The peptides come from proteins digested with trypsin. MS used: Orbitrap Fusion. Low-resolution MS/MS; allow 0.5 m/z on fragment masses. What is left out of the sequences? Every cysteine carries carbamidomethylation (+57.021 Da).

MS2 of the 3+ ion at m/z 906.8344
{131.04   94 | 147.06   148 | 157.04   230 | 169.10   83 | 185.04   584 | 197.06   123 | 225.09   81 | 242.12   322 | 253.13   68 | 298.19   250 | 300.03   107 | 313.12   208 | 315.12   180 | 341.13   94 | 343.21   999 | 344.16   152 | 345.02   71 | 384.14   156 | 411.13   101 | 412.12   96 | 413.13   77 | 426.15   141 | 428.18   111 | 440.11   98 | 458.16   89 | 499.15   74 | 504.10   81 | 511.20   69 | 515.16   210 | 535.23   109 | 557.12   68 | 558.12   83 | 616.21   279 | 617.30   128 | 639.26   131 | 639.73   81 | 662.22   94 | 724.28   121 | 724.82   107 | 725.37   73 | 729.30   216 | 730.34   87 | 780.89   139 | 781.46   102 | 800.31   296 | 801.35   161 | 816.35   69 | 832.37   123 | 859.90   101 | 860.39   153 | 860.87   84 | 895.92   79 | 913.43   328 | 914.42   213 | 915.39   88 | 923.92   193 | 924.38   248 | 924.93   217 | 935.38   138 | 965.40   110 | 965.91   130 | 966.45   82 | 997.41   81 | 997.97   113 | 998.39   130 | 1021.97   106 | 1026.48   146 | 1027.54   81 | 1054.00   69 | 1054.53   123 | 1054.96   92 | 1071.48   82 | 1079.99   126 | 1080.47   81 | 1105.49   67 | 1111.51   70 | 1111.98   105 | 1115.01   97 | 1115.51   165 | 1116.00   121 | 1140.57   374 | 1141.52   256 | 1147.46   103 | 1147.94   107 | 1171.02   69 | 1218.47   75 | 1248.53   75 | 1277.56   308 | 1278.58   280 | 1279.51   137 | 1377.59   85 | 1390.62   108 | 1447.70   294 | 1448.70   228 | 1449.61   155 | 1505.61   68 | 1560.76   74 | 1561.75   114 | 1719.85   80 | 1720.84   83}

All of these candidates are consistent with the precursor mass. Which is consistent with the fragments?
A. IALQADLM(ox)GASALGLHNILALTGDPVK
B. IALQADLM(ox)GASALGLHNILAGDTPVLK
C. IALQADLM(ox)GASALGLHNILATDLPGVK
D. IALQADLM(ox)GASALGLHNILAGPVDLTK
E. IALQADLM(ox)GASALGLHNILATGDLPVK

Option A.

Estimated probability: 0.99
Matched peaks: 147.06 is y1, 157.04 is a2, 185.04 is b2, 298.19 is b3, 343.21 is y3, 426.15 is b4, 440.11 is y4-H2O, 458.16 is y4, 515.16 is y5, 616.21 is y6, 617.30 is y6 iso1, 639.26 is y12++, 724.28 is y14++, 729.30 is y7, 730.34 is y7 iso1, 780.89 is y15++ or b16-H2O++, 800.31 is y8, 801.35 is y8 iso1, 816.35 is y16++, 860.39 is y17++, 895.92 is y18++, 913.43 is y9, 914.42 is y9 iso1, 924.38 is y19++, 997.97 is y20++, 1026.48 is y10, 1027.54 is y10 iso1, 1054.53 is y21++, 1111.98 is y22++, 1140.57 is y11, 1141.52 is y11 iso1, 1277.56 is y12, 1278.58 is y12 iso1, 1390.62 is y13, 1447.70 is y14, 1448.70 is y14 iso1